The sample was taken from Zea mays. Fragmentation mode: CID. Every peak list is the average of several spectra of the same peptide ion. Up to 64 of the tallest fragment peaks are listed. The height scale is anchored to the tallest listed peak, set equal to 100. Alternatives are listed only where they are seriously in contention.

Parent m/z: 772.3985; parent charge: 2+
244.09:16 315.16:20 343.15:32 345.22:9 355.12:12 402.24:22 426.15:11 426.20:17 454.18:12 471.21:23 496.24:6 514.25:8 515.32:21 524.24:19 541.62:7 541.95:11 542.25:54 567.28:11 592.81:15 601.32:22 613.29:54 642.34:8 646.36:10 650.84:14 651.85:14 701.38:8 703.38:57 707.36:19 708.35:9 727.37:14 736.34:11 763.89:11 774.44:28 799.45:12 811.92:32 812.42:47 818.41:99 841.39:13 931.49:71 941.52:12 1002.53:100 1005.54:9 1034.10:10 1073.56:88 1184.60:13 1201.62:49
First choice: N[Deamidated]GAVQAAIDGMLGLGR
Est. probability: 99%
Mods: deamidation on N1; Intensity explained: 73%; Cleavages seen: 11 of 15
What each peak is:
1002.53: y_10
818.41: y_8
1073.56: y_11
931.49: y_9
703.38: y_7
542.25: b_6
613.29: b_7
1201.62: y_12
343.15: b_4
471.21: b_5
601.32: y_12^2
402.24: y_4
515.32: y_5
315.16: a_4
524.24: b_6-18
244.09: b_3
650.84: y_13^2
1184.60: y_12-17
841.39: b_9
454.18: b_5-17
646.36: y_6
708.35: b_8-18
345.22: y_3
514.25: a_6
642.34: y_13-17^2